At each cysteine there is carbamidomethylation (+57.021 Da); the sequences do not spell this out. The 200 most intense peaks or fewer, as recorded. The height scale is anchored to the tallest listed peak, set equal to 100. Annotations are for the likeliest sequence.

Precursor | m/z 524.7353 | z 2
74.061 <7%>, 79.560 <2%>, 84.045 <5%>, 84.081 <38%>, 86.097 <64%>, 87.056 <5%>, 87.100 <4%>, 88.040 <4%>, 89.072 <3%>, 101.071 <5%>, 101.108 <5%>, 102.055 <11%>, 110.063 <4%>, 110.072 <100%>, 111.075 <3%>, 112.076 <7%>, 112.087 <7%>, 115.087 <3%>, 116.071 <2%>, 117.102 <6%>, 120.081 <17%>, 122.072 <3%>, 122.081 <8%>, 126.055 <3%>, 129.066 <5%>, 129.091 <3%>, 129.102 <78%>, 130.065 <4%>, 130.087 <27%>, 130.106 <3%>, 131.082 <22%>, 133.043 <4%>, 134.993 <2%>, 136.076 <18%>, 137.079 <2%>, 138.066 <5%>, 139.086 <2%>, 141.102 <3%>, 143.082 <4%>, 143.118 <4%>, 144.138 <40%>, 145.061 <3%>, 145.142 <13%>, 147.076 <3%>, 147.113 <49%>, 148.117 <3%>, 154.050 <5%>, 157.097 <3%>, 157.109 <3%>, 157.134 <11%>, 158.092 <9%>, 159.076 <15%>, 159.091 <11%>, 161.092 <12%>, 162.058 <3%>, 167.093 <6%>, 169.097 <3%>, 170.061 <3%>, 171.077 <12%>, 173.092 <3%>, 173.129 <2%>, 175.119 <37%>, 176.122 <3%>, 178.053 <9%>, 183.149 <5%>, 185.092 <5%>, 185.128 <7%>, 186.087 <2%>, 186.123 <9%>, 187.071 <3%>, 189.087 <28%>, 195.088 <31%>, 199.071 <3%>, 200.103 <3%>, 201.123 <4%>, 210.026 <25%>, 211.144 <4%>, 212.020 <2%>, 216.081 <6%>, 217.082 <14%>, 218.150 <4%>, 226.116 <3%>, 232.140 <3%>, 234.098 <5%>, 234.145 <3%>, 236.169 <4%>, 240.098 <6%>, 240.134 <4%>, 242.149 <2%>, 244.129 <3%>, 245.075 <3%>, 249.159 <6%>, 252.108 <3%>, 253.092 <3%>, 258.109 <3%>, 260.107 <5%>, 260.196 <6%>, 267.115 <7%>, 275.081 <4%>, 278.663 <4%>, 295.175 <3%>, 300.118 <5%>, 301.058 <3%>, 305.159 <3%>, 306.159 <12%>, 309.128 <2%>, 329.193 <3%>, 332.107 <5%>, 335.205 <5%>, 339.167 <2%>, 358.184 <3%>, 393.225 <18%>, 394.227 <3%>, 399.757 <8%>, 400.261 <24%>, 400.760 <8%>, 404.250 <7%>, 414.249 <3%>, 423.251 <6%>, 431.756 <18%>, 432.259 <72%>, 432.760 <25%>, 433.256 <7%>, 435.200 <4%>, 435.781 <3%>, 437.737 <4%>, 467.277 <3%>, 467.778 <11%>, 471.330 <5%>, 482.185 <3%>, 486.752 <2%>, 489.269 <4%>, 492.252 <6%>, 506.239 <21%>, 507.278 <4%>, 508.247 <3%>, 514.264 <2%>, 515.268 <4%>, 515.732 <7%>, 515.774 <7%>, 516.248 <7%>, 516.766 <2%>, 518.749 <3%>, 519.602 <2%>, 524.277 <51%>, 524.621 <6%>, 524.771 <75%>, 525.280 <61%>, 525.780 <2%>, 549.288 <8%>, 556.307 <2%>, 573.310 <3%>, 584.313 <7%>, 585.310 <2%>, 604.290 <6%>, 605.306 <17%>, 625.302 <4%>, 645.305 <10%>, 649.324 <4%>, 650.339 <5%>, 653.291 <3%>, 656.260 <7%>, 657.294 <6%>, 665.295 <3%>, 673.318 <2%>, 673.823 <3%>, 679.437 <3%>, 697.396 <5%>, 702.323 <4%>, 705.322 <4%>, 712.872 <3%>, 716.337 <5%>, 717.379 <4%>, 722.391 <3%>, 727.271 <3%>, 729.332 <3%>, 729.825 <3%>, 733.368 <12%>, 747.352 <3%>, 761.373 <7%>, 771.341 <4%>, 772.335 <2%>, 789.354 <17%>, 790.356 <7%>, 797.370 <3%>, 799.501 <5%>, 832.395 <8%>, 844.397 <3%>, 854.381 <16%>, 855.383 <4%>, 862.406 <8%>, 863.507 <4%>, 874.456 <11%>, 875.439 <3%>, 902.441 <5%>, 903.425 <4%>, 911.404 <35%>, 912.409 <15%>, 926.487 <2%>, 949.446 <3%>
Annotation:
* 74.061 = T immonium
* 88.040 = D immonium
* 110.072 = H immonium
* 111.075 = H immonium+i
* 112.087 = R-NH3 immonium
* 120.081 = F immonium
* 157.109 = y1-H2O
* 158.092 = y1-NH3
* 167.093 = a2
* 175.119 = y1
* 176.122 = y1+i
* 195.088 = b2
* 234.098 = b3-H2O
* 252.108 = b3
* 305.159 = y2-NH3
* 309.128 = b4
* 393.225 = y3
* 394.227 = y3+i
* 508.247 = y4
* 515.732 = precursor-H2O^2
* 854.381 = y8
* 855.383 = y8+i
* 911.404 = y9
* 912.409 = y9+i
Call: HGGGTMDAFR [0.90]
PTMs: none
Chemical formula: C43H65N15O14S
Calculated monoisotopic mass: 1047.4556 Da
Mass error: +0.4 ppm
Cleavages seen: 7 of 9
From protein: Mitochondrial carrier protein (Esi_0132_0023, D8LEK6)
Protein's organism: Ectocarpus siliculosus

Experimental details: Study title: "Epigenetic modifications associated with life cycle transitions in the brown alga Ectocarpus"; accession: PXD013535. The sample derives from Ectocarpus siliculosus. Sample details: strain: Ec32; material: histones from isolated nuclei; extract: acid-extracted histones, SDS-PAGE gel band, protease digest. Digestion enzyme: trypsin. Instrument: Q Exactive HF-X, HCD.